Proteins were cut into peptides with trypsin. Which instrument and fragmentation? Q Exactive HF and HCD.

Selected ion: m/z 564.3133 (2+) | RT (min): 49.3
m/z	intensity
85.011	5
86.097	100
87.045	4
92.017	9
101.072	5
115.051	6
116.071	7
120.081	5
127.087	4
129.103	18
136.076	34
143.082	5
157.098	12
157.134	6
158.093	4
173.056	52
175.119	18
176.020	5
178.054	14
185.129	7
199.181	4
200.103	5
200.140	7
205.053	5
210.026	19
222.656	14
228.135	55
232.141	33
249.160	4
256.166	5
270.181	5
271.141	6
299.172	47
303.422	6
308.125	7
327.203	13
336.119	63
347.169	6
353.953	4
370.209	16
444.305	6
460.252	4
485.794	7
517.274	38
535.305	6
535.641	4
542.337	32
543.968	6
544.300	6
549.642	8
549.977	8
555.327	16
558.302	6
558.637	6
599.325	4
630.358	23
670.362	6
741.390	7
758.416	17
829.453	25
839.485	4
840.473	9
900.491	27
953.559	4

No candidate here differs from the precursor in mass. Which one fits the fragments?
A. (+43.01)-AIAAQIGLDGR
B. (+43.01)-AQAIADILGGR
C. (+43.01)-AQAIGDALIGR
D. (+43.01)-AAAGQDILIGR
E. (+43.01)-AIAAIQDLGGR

A, which is (+43.01)-AIAAQIGLDGR.

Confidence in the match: 0.85
Marked peaks: immonium L/I at 86.10; b2 at 228.14; DG internal at 173.06; b3 at 299.17; y5 at 517.27; y2 at 232.14; y9 at 900.49; y8 at 829.45; y6 at 630.36; y1 at 175.12; y7 at 758.42; b4 at 370.21; a2 at 200.14; y7-NH3 at 741.39; IA internal at 185.13; IA-CO internal at 157.13; AAQ internal at 271.14; b1 at 115.05; y3 at 347.17; AQ internal at 200.10; immonium Q at 101.07; AA internal at 143.08; IAA internal at 256.17; y1-NH3 at 158.09; y4 at 460.25